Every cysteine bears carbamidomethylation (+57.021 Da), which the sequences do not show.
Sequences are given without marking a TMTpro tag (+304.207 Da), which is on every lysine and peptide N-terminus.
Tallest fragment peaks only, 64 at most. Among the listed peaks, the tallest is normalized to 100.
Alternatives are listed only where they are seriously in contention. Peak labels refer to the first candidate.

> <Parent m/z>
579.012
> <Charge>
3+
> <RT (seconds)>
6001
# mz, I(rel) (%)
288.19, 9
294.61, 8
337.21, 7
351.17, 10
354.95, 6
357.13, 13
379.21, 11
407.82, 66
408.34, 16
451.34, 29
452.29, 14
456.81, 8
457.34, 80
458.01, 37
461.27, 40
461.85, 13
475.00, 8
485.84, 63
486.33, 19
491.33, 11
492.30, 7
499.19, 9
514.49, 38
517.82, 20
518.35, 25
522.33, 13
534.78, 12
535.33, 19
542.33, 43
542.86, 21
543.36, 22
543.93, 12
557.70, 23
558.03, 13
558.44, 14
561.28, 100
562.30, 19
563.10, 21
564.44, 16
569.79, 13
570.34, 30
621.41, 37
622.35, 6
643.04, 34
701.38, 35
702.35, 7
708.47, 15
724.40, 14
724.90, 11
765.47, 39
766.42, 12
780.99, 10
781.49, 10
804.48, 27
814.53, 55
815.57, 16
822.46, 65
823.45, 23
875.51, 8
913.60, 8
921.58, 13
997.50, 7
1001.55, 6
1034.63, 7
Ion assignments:
m/z 288.19: y2
m/z 354.95: y6^2+
m/z 451.34: y3
m/z 461.27: y9^2+
m/z 485.84: b6^2+
m/z 491.33: b1
m/z 514.49: b7^2+
m/z 517.82: y10^2+
m/z 558.03: b8^2+
m/z 564.44: y4
m/z 570.34: b2-H2O
m/z 621.41: y5
m/z 622.35: y5 13C
m/z 643.04: b10^2+
m/z 701.38: b3
m/z 702.35: b3 13C
m/z 708.47: y6
m/z 724.40: b11^2+
m/z 765.47: y7
m/z 766.42: y7 13C
m/z 780.99: b12^2+
m/z 804.48: y8-H2O
m/z 814.53: b4
m/z 815.57: b4 13C
m/z 822.46: y8
m/z 823.45: y8 13C
m/z 913.60: b5
m/z 921.58: y9
m/z 1034.63: y10
Hits:
1) WPILVGGSGLYIR: secure
Chemical formula: C77[13C]7H132N18[15N]2O19; Monoisotopic mass: 1734.0153 Da; Bonds covered: 11 of 12; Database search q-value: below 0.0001; Order not fixed by the main ion series: P2-I3

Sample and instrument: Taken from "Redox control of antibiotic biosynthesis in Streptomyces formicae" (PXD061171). The sample was obtained from Streptomyces formicae. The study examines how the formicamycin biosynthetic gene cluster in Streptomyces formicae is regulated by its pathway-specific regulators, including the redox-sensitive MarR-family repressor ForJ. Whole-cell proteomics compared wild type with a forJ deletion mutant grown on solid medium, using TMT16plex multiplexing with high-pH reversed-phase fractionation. Experimental condition: material: whole-cell biomass; medium: SFM agar; time: 5 days growth. Digestion was done with trypsin. Instrument: Orbitrap Eclipse; fragmentation: CID. The fragment scans are low resolution (about ±0.5 m/z).